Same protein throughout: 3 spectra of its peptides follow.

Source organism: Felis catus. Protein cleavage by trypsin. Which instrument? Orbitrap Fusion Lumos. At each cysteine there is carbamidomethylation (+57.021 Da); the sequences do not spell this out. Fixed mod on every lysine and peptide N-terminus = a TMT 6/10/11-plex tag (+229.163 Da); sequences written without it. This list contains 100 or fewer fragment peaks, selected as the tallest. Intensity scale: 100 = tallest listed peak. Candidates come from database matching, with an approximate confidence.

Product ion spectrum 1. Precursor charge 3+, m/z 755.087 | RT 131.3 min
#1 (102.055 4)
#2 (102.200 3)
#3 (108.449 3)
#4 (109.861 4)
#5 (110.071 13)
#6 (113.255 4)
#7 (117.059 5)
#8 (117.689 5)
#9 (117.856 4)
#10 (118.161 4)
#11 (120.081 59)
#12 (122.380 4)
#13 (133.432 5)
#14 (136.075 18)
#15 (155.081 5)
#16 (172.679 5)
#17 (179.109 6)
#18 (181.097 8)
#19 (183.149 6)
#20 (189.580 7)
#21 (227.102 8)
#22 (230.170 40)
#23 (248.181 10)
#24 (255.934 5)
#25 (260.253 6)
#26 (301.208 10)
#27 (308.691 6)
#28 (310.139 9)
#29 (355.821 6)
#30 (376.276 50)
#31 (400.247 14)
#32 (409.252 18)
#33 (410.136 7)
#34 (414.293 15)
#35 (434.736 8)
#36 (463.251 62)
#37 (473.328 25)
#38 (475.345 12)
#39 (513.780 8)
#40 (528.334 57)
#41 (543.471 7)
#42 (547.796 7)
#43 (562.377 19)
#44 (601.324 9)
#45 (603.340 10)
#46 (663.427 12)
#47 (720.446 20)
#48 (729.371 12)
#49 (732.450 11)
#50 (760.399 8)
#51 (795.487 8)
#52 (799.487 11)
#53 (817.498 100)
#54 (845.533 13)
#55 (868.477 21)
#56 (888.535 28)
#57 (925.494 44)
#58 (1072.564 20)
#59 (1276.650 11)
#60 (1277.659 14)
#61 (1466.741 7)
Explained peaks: 817.50 = y6 | 120.08 = imm F | 528.33 = b3 | 376.28 = y1 | 925.49 = b7 | 230.17 = tag ion | 888.54 = y7 | 868.48 = b6 | 1072.56 = b8 | 720.45 = y5 | 562.38 = y3 | 409.25 = y6^2+ | 414.29 = b2 | 400.25 = y6-H2O^2+ | 1277.66 = b10 M+1 | 663.43 = y4 | 475.35 = y2 | 1276.65 = b10 | 799.49 = y6-H2O | 301.21 = b1 | 227.10 = int(PE) | 155.08 = int(PG) | 102.06 = imm E
Peptide candidates:
1. AINPENGFFGVAPGTSVK (prob. 99%)

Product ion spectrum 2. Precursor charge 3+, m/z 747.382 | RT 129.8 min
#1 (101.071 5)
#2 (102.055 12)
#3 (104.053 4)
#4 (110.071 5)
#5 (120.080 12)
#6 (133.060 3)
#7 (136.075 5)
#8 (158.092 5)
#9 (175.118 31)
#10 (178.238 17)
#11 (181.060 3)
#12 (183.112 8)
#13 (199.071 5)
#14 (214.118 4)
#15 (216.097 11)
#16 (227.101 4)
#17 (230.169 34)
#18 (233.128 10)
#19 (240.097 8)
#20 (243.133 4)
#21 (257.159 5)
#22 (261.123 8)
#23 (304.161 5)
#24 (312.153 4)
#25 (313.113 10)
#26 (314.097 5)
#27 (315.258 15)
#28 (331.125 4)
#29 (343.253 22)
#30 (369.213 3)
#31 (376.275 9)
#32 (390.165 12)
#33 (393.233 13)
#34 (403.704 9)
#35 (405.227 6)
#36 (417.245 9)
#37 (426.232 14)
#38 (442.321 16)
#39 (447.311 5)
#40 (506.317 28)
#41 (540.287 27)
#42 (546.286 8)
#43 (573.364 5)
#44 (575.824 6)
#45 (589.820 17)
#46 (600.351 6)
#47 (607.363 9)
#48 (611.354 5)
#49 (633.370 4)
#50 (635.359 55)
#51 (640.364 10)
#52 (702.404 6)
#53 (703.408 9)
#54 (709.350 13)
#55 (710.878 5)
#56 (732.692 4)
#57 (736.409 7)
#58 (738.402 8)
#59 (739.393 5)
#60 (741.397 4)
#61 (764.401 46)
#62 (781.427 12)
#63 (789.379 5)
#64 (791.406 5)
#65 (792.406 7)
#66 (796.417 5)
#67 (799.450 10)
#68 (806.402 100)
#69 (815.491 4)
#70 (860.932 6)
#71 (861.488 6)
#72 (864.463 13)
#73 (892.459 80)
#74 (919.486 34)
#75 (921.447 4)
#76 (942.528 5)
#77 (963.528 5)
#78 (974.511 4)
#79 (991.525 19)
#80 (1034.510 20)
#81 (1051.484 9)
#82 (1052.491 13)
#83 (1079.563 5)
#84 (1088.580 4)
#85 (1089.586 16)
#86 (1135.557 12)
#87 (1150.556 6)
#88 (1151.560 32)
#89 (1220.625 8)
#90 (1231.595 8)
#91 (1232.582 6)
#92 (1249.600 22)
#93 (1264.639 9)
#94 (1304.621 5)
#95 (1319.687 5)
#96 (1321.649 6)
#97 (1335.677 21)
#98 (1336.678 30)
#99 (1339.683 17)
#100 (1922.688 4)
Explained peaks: 806.40 = y6 | 892.46 = b5 | 635.36 = b3 | 764.40 = b4 | 230.17 = tag ion | 919.49 = y7 | 175.12 = y1 | 506.32 = b2 | 1249.60 = y10 | 1034.51 = y8 | 991.53 = b6 | 393.23 = b1 | 709.35 = y5 | 864.46 = a5 | 102.06 = imm E | 1135.56 = y9 | 390.17 = int(PYE) | 216.10 = int(NT) | 233.13 = int(PY-CO) | 313.11 = int(NTD-H2O) | 417.25 = y3 | 403.70 = y6^2+ | 607.36 = a3 | 546.29 = y4 | 1231.60 = y10-H2O | 261.12 = int(PY) | 736.41 = a4 | 1232.58 = y10-NH3 | 1321.65 = b9 | 789.38 = y6-NH3 | 304.16 = y2 | 963.53 = a6 | 136.08 = imm Y | 1304.62 = b9-NH3 | 158.09 = y1-NH3 | 101.07 = imm Q | 243.13 = int(LE) | 214.12 = int(VN) | 331.13 = int(NTD)
Peptide candidates:
1. YLEEQVNTDLPYEIER (prob. 99%)

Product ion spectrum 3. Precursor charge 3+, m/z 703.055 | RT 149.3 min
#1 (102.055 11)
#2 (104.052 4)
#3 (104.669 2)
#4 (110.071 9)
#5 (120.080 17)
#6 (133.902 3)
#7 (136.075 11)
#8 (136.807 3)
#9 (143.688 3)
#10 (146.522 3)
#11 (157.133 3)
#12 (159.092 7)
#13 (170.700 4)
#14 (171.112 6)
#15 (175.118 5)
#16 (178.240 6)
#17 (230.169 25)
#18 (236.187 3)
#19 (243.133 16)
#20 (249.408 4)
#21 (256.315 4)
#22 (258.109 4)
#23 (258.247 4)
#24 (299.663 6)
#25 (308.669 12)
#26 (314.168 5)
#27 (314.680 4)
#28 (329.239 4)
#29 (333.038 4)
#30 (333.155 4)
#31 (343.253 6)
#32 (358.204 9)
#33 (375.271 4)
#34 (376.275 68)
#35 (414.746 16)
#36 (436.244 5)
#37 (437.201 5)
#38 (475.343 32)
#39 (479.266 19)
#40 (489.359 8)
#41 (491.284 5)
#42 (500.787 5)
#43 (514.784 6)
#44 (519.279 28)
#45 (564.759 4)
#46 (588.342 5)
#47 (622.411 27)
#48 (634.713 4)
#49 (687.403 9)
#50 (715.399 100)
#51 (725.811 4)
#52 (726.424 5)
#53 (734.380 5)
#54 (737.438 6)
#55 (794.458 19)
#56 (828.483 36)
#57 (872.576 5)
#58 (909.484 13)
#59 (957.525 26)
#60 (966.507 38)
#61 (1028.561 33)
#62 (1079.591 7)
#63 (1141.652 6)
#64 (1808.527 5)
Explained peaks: 715.40 = b5 | 376.28 = y1 | 966.51 = y7 | 828.48 = b6 | 1028.56 = b8 | 475.34 = y2 | 519.28 = b3 | 622.41 = y3 | 957.53 = b7 | 230.17 = tag ion | 794.46 = y5 | 120.08 = imm F | 243.13 = int(LE) | 909.48 = y6 | 102.06 = imm E | 687.40 = a5 | 1079.59 = y8 | 171.11 = int(LG) | 1141.65 = b9 | 737.44 = y4 | 491.28 = a3 | 314.17 = int(LEA) | 104.05 = imm M
Peptide candidates:
1. MGTPVLEALGDGDFVK (prob. 99%)

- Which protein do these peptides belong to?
  Phosphoenolpyruvate carboxykinase, cytosolic [GTP] (PCK1, A0ABI7WKA3).

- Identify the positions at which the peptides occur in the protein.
  MGTPVLEALGDGDFVK (176-191), AINPENGFFGVAPGTSVK (325-342), YLEEQVNTDLPYEIER (595-610).

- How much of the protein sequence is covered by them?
  50 of 622 amino acid residues (8%).